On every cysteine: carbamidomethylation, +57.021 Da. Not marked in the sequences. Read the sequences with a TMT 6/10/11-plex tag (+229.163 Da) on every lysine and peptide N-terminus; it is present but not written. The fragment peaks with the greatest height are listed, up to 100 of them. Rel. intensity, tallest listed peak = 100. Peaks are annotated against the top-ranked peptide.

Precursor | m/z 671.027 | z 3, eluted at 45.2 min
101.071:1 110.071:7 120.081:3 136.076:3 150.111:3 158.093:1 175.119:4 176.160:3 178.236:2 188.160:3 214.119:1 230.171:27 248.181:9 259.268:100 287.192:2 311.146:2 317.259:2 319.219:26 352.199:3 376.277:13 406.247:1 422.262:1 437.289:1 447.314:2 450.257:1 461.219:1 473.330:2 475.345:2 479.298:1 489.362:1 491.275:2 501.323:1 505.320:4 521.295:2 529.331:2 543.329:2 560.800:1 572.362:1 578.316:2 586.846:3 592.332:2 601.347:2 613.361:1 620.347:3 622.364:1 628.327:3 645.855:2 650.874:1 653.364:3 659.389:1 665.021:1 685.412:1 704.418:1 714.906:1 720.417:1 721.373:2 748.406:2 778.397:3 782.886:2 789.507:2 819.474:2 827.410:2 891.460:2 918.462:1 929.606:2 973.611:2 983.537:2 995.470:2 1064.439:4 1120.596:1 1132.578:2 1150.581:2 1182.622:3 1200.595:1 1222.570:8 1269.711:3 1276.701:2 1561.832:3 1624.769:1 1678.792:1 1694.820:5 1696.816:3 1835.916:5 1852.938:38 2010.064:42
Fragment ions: 376.277 y1 +K, 447.314 y2 +A, 789.507 y5 +LTQ, 983.537 y7 +GD[Cation:Na], 1120.596 y8 +H, 560.800 y8 2+, 645.855 y10 2+ +GI, 1561.832 y13 +AAE, 287.192 b1 +G, 450.257 b2 +Y, 521.295 b3 +A, 592.332 b4 +A, 721.373 b5 +E, 778.397 b6 +G, 1222.570 b10, 782.886 b13 2+ +LTQ, 659.389 y4-NH3, 422.262 a2, 665.021 precursor-H2O 3+, 101.071 imm(Q), 110.071 imm(H), 136.076 imm(Y), 230.171 tag ion
Possible sequences: {"GYAAEGIHGDLTQAK and a sodium ion in place of a proton (+21.982 Da), position not fixed by the fragments": "low"}

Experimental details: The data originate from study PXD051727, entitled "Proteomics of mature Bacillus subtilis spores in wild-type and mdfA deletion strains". Material from Bacillus subtilis PY79 was analysed. Sample details: strain: PY79; material: mature spores; extract: high pH reversed-phase peptide fraction; fraction: 3. Proteins were cut into peptides with trypsin. Spectra from Orbitrap Fusion.